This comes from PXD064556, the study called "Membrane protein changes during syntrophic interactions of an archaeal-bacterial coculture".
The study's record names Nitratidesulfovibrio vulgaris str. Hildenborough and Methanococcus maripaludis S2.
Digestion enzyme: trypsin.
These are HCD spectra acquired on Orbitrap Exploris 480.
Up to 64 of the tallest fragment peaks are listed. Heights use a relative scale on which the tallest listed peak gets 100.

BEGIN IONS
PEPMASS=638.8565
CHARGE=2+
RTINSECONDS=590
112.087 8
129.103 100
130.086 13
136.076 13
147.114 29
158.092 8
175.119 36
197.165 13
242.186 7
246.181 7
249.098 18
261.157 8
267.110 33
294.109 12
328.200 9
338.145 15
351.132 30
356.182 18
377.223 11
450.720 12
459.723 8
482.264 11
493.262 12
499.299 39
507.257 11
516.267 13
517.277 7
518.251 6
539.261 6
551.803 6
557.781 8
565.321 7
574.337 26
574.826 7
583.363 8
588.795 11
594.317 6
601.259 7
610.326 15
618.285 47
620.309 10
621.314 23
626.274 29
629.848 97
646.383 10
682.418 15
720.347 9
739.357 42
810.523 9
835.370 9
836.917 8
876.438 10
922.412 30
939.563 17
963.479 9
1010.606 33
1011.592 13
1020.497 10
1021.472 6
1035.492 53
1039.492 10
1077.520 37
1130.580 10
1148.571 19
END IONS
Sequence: EHAEKVAH(ox)LVK
Probability: 75%
Other possibilities: none close
Measured neutral mass: 1275.698 Da
Ions assigned:
- y1-H2O+, 129.10
- y1-NH3+, 130.09
- y1+, 147.11
- y2+, 246.18
- b2-H2O+, 249.10
- b2+, 267.11
- b3+, 338.15
- b8-H2O++, 450.72
- b8++, 459.72
- b9-H2O++, 507.26
- b9++, 516.27
- y10-H2O++, 565.32
- y10++, 574.34
- y5+, 583.36
- prec-H2O++, 629.85
- y6+, 682.42
- y7+, 810.52
- y8+, 939.56
- y9+, 1010.61
- b10+, 1130.58